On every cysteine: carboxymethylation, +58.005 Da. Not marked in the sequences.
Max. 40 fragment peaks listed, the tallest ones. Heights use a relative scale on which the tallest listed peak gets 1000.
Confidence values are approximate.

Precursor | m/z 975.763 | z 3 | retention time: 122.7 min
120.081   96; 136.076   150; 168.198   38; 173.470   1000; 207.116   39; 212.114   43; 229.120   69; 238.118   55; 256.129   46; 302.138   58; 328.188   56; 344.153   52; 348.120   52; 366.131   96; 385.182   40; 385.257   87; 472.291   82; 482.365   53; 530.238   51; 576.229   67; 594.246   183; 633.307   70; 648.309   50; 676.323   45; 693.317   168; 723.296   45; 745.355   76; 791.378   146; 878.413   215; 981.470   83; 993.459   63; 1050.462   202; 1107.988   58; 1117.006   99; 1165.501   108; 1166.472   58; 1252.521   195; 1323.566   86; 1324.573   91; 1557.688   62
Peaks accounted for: {"y3 +PLR": 385.257, "y4 +S": 472.291, "y5 +C": 633.307, "y7 +GT": 791.378, "y8 +S": 878.413, "y10 +GD": 1050.462, "y11 +D": 1165.501, "y12 +S": 1252.521, "y13 +A": 1323.566, "y15 +SF": 1557.688, "y22 2+": 1117.006, "b3 +YSD": 366.131, "b5 +VE": 594.246, "b6 +V": 693.317, "y22-H2O 2+": 1107.988, "b3-H2O": 348.120, "b5-H2O": 576.229, "internal VE": 229.120, "internal PAS": 256.129, "internal SDV": 302.138, "internal VEV": 328.188, "imm(F)": 120.081, "imm(Y)": 136.076, "y13 M+1": 1324.573}
Potential peptides:
#1 YSDVEVPASVTGYSFASDGDSGTCSPLR (probable, 90%)
Modifications: only the fixed ones
Elemental formula: C124H185N31O49S
Calculated monoisotopic mass: 2924.2658 Da
Protein: Alpha-adducin (ADD1, P35611)
Residues: 407-434

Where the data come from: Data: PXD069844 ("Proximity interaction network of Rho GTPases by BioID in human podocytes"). Origin (species): Homo sapiens. Recorded for this sample: material: immortalized podocytes, streptavidin pulldown; treatment: BioID bait Cdc42; genotype: wild type. Protein digestion was performed with trypsin. MS instrument: Orbitrap Fusion.